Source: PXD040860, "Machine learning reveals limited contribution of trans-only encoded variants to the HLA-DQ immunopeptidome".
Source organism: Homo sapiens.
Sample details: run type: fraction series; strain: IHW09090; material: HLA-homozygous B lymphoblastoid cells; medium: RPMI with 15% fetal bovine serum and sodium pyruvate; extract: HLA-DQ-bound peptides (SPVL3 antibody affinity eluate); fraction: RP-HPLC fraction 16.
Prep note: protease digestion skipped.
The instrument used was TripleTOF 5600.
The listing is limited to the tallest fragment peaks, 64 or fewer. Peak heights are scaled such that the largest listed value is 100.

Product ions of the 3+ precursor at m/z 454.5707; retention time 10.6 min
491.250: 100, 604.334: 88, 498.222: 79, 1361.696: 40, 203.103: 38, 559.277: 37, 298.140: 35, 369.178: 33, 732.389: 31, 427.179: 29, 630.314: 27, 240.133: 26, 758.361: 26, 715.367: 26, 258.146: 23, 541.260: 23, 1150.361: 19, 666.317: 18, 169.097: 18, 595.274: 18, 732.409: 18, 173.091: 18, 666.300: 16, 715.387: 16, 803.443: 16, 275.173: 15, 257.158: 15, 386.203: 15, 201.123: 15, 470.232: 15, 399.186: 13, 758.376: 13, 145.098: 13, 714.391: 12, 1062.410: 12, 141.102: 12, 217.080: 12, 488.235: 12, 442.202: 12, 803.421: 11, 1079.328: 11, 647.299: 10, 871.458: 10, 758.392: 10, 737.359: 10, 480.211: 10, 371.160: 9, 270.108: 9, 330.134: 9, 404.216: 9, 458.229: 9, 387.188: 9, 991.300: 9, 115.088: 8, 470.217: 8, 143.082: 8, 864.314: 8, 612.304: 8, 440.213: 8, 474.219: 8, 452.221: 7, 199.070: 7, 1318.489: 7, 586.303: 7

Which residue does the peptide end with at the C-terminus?
K, lysine.

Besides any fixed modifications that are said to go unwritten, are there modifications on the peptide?
No modification to report.

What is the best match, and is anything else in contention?
TAVDTAAQISEQK
Match probability: 99%

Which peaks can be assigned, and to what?
491.250: y4; 604.334: y5; 1361.696: p; 559.277: b6; 369.178: b4-H2O; 732.389: y6; 630.314: b7; 758.361: b8; 715.367: y6-NH3; 258.146: y2-NH3; 541.260: b6-H2O; 173.091: b2; 275.173: y2; 386.203: y3-H2O; 201.123: IS internal; 470.232: b5-H2O; 145.098: a2; 714.391: y6-H2O; 488.235: b5; 803.421: y7; 871.458: b9; 404.216: y3; 458.229: QISE internal; 387.188: b4; 115.088: AA-CO internal; 143.082: AA internal; 612.304: b7-H2O; 474.219: y4-NH3; 586.303: y11-H2O++

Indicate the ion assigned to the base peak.
The ion observed at m/z 491.250 is y4. It represents the last 4 residues (SEQK), charge 1+.